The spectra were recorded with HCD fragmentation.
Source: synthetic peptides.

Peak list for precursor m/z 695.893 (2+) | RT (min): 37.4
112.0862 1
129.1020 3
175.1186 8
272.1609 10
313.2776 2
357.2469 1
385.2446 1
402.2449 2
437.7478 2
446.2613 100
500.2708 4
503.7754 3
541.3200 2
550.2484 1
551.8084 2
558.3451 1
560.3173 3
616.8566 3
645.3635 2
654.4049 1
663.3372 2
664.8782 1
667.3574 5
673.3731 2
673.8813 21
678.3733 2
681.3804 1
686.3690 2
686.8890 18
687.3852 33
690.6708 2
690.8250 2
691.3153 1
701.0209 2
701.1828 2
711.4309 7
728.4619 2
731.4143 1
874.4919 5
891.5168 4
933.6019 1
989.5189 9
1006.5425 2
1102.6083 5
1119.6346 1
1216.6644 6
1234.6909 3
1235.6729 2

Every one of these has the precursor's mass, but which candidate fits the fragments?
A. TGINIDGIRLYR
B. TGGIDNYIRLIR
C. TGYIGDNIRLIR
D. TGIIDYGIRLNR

Option D, TGIIDYGIRLNR.

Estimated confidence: very strong
Assigned peaks: 112.0862 imm(R-NH3); 175.1186 y1; 272.1609 b3; 357.2469 a4; 385.2446 b4; 402.2449 y3; 437.7478 y7-NH3^2; 446.2613 y7^2; 500.2708 b5; 503.7754 y8^2; 541.3200 y4-NH3; 551.8084 b10^2; 558.3451 y4; 560.3173 y9^2; 616.8566 y10^2; 645.3635 y11^2; 654.4049 y5-NH3; 663.3372 b6; 686.8890 precursor-H2O^2; 687.3852 precursor-NH3^2; 711.4309 y6-NH3; 728.4619 y6; 874.4919 y7-NH3; 891.5168 y7; 989.5189 y8-NH3; 1006.5425 y8; 1102.6083 b10; 1119.6346 y9; 1216.6644 b11